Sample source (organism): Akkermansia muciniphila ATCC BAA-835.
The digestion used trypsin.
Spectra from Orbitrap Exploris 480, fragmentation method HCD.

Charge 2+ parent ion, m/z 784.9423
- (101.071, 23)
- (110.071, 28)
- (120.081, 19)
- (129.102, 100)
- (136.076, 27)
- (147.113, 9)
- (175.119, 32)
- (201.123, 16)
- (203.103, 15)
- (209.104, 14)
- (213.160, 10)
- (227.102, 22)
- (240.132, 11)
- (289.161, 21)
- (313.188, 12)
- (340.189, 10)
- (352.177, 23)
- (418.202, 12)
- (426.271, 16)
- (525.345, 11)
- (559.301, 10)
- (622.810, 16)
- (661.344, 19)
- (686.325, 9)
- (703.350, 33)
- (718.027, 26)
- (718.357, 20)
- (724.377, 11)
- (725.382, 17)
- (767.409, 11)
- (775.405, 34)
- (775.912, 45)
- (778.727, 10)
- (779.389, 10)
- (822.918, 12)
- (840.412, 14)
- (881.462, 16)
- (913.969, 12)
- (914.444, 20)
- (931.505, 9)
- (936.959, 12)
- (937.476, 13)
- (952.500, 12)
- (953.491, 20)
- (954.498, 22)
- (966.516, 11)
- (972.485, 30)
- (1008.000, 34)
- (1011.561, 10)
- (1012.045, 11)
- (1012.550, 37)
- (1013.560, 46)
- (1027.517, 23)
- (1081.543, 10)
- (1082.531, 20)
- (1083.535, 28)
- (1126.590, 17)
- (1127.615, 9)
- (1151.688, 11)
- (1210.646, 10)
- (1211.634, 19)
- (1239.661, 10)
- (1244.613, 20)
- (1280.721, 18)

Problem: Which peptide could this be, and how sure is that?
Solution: {"VAAALVLLDREEGGR": "almost certain"}

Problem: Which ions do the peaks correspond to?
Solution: {"y1": 175.119, "y3": 289.161, "y4": 418.202, "y6": 703.350, "b4": 313.188, "b5": 426.271, "b6": 525.345, "b11": 1151.688, "b12": 1280.721, "y6-17": 686.325, "y9-17": 1027.517, "y10-17": 1126.590, "y11-17": 1239.661}

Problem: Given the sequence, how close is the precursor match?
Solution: The calculated value is m/z 784.9414, and the resulting error is +1.2 ppm.